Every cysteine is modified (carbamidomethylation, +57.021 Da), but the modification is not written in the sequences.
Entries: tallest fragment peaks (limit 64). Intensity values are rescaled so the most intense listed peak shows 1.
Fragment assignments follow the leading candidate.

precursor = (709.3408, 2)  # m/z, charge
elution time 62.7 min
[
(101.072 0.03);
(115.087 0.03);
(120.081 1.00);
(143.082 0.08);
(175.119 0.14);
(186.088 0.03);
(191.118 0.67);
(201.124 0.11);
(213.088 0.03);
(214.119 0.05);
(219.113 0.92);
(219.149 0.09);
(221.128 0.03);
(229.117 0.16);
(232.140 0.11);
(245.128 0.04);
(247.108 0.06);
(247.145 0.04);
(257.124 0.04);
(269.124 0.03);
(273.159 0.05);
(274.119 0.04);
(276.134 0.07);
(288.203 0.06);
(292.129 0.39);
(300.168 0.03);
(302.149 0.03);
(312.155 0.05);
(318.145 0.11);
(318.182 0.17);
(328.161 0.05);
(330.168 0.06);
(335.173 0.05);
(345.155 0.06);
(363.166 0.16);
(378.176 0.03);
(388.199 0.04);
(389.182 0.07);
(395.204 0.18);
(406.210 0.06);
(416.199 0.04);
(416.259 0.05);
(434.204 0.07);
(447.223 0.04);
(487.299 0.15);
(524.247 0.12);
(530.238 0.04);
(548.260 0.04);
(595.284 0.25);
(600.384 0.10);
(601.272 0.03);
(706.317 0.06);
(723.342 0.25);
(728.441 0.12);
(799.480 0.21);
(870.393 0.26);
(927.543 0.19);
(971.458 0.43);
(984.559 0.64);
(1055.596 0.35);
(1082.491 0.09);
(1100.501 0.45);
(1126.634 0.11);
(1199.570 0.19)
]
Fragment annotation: 101.072 [immonium Q]; 120.081 [immonium F]; 175.119 [y1]; 191.118 [a2]; 201.124 [int. VE-28]; 219.113 [b2]; 219.149 [int. FV-28]; 229.117 [int. VE]; 232.140 [y2]; 247.145 [int. FV]; 276.134 [int. FQ]; 300.168 [b3-18]; 312.155 [int. VET-18]; 318.182 [b3]; 330.168 [int. VET]; 378.176 [y3-17]; 395.204 [y3]; 447.223 [b4]; 524.247 [y4]; 595.284 [y5]; 706.317 [y6-17]; 723.342 [y6]; 971.458 [y8]; 1082.491 [y9-18]; 1100.501 [y9]; 1199.570 [y10]
Likeliest peptide: AFVETFQAEYGR (very high)
PTMs: none; Source protein: Amino acid/amide ABC transporter substrate-binding protein, HAAT family (Pden_5095, A1BCB1); Residues: 277-288; Taxon: Paracoccus denitrificans; Observed mass: 1416.667 Da; Residues the ladder does not order: A1-F2, T5-F6
Apparently also in the isolation window: SGFAAGGAAQIAQLR, charge 2, m/z 709.38; its peaks: 288.203 [y2]; 292.129 [b3]; 363.166 [b4]; 416.259 [y3]; 434.204 [b5]; 487.299 [y4]; 600.384 [y5]; 728.441 [y6]; 799.480 [y7]; 927.543 [y9]; 984.559 [y10]; 1055.596 [y11]; 1126.634 [y12]

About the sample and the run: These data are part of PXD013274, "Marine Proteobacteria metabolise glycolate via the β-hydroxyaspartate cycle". Species of origin: Paracoccus denitrificans PD1222. Sample details: strain: PD1222; material: cells; time: mid-exponential phase; extract: SDS lysate, tryptic peptides (SP3). Enzyme used for proteolysis: trypsin. Data acquired on Q Exactive.